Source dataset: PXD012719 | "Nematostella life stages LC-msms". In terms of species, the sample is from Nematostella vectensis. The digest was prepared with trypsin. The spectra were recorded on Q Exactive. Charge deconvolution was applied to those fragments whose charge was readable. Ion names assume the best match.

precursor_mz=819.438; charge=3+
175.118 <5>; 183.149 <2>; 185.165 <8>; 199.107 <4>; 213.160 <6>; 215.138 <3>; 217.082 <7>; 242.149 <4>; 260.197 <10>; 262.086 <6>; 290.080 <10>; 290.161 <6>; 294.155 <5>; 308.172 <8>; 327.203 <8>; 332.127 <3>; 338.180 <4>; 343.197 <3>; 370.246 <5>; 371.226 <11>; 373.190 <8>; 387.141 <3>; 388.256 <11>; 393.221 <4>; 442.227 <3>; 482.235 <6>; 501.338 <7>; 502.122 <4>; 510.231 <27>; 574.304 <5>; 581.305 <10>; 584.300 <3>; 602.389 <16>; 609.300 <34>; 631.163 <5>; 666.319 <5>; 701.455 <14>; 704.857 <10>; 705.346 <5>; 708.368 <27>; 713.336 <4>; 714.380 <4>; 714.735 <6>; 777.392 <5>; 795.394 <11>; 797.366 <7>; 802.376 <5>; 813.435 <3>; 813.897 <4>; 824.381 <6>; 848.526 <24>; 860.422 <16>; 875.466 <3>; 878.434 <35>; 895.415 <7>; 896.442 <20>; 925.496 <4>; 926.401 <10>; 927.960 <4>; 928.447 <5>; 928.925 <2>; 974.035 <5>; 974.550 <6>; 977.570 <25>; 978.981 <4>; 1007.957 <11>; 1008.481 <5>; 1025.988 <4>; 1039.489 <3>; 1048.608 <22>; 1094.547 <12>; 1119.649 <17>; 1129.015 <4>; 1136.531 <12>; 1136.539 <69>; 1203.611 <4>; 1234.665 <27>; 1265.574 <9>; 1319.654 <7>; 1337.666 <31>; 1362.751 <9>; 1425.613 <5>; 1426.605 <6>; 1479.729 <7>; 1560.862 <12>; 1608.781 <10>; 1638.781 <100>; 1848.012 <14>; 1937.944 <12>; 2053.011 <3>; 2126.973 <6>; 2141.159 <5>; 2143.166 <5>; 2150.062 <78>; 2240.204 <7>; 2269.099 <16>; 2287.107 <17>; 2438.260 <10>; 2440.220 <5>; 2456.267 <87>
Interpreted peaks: y2 +LK = 260.197, y3 +Q = 388.256, y4 +I = 501.338, y5 +T = 602.389, y6 +V = 701.455, y7 +F = 848.526, y8 +E = 977.570, y9 +A = 1048.608, y10 +A = 1119.649, y11 +D = 1234.665, y12 +K = 1362.751, y14 +PT = 1560.862, y17 +VST = 1848.012, y18^2+ +V = 974.035, y19 +H(+57.02) = 2141.159, y20 +V = 2240.204, b2 +SE = 217.082, b4 +VH(+57.02) = 510.231, b5 +V = 609.300, b6 +V = 708.368, b7 +S = 795.394, b8 +T = 896.442, b10 +PT = 1094.547, b12 +KD = 1337.666, b13^2+ +A = 704.857, b14 +A = 1479.729, b15 +E = 1608.781, b16^2+ +F = 878.434, b17^2+ +V = 927.960, y3-H2O = 370.246, y3-NH3 = 371.226, b7-H2O = 777.392, b12-H2O = 1319.654, b18-H2O = 1937.944, a4 = 482.235, a5 = 581.305, p-H2O^3+ = 813.435, internal-TP = 199.107, internal-TI = 215.138, internal-IQ = 242.149, internal-VH(+57.02) = 294.155, internal-PTK = 327.203, internal-TIQ = 343.197, internal-VH(+57.02)V = 393.221, internal-PTKD = 442.227, internal-PTKDAA = 584.300
Leading candidate: SEVH(+57.02)VVSTPTKDAAEFVTIQLK 0.90
Modifications: carbamidomethylation on H4
Molecular formula: C109H178N28O36
Theoretical neutral mass: 2455.2959 Da
Intensity explained: 46%
Bond coverage: 18 of 21
From protein: Vitellogenin (NEMVEDRAFT_v1g205229, A7S177)
Protein's organism: Nematostella vectensis
Residues the ladder does not order: S1-E2, P9-T10, L21-K22